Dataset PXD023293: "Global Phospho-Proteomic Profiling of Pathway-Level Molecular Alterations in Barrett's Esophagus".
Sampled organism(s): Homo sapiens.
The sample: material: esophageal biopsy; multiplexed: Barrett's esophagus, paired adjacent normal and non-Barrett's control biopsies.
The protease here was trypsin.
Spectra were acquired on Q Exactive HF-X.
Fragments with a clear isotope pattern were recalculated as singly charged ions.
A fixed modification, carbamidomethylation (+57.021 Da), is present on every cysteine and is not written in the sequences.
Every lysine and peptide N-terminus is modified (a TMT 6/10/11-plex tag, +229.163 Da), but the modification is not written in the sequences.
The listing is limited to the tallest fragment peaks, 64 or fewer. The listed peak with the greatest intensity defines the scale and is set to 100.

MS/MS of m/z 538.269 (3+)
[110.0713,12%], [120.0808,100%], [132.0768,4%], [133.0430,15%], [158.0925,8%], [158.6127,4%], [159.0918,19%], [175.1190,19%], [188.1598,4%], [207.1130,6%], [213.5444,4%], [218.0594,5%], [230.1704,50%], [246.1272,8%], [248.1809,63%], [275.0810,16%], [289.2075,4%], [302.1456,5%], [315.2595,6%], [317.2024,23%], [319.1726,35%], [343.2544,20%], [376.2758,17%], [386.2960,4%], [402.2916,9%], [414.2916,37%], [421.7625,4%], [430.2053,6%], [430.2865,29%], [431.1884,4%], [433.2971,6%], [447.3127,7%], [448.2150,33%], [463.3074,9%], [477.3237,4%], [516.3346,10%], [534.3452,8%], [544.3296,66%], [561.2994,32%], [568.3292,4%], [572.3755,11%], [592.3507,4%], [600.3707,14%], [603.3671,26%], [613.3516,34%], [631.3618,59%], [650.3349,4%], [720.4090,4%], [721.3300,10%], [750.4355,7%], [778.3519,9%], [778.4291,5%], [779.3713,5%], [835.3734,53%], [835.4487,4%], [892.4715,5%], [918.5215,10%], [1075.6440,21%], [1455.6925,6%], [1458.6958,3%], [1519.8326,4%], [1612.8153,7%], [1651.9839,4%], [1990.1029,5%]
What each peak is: 175.1190 y1; 319.1726 y3; 448.2150 y4; 561.2994 y5; 721.3300 y6; 778.3519 y7; 835.3734 y8; 317.2024 b1; 430.2865 b2; 544.3296 b3; 631.3618 b4; 778.4291 b5; 835.4487 b6; 892.4715 b7; 158.0925 y1-NH3; 302.1456 y3-NH3; 430.2053 y4-H2O; 431.1884 y4-NH3; 613.3516 b4-H2O; 289.2075 a1; 402.2916 a2; 516.3346 a3; 603.3671 a4; 750.4355 a5; 218.0594 int GC; 275.0810 int GGC; 120.0808 imm F; 133.0430 imm C(cam); 230.1704 whole tag
ID: SLNSFGGCLEGSR
Confidence: 0.99
Close rivals: -
Modifications: only the fixed ones
Chemical formula: C64[13C]4H110N19[15N]O23S
Calculated mass: 1611.7878 Da
Bond coverage: 11 of 12
Source protein: Keratin, type II cytoskeletal 78 (KRT78, Q8N1N4)
Neutral mass: 1611.785 Da
Order not fixed by the main ion series: G11-S12